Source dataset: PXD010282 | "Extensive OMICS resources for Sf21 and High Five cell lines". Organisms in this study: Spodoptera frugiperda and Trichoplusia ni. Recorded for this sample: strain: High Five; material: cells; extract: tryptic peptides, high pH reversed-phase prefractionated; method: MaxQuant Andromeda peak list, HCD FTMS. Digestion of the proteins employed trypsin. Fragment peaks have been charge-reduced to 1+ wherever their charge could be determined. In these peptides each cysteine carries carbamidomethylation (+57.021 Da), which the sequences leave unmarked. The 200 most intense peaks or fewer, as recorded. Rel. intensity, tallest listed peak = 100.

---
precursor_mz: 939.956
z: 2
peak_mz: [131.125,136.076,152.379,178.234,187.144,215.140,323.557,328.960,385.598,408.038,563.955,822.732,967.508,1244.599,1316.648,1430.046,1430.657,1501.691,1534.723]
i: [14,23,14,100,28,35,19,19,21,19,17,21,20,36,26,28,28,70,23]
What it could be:
1) TLYADAMFVDEHTPLR | probable
Mods: none
Chemical formula: C84H127N21O26S
Explained intensity: 39%
Bonds covered: 4 of 15
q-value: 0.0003
Taxon: Trichoplusia ni
Precursor neutral mass: 1877.897 Da
Peaks accounted for: 1244.599 [y10]; 1430.657 [y12]; 1501.691 [y13]; 215.140 [b2]; 187.144 [a2]; 136.076 [Y immonium]